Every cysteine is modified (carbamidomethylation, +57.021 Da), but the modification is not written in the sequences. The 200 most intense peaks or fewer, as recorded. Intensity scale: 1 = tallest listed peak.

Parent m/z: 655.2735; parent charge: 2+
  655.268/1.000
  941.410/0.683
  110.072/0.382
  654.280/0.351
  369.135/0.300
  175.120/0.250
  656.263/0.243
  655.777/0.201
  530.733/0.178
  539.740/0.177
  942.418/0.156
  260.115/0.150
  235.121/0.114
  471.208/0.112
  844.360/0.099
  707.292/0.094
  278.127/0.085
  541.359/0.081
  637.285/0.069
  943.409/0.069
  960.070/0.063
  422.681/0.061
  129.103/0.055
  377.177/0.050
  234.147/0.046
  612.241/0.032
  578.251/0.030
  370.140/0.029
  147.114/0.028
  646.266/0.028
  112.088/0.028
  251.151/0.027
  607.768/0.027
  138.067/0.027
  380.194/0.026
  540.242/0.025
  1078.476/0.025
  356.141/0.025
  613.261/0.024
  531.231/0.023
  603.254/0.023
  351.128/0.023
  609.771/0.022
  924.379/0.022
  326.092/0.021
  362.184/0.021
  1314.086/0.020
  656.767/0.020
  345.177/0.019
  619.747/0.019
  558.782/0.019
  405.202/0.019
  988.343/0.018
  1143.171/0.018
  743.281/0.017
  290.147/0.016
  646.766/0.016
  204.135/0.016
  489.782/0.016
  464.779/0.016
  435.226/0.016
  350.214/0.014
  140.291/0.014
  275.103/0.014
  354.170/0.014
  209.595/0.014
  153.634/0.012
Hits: {"ACHPHENSSDR": "high"}
PTMs: only the fixed ones; Calculated monoisotopic mass: 1308.5265 Da; Precursor error: +4.5 ppm; Intensity explained: 67%; Bonds covered: 9 of 10; From protein: Protein PRR14L (PRR14L, Q5THK1); Measured neutral mass: 1308.532 Da; Residues whose order the peaks leave open: N7-S8
Explained peaks: 110.072 is immonium H | 112.088 is immonium R-NH3 | 175.120 is y1 | 235.121 is internal HP | 290.147 is y2 | 351.128 is b3-H2O | 369.135 is b3 | 370.140 is b3 13C | 377.177 is y3 | 422.681 is y7++ | 471.208 is y8++ | 530.733 is y9-H2O++ | 531.231 is y9-H2O++ 13C | 539.740 is y9++ | 540.242 is y9++ 13C | 578.251 is y5 | 603.254 is b5 | 619.747 is y10++ | 646.266 is prec-H2O++ | 646.766 is prec-H2O++ 13C | 655.268 is prec++ | 707.292 is y6 | 844.360 is y7 | 924.379 is y8-NH3 | 941.410 is y8 | 942.418 is y8 13C | 1078.476 is y9

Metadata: Origin (species): Homo sapiens. Conditions of this sample: material: cell line; strain: A2780. Digestion enzyme: trypsin. Peptide fragmentation: HCD.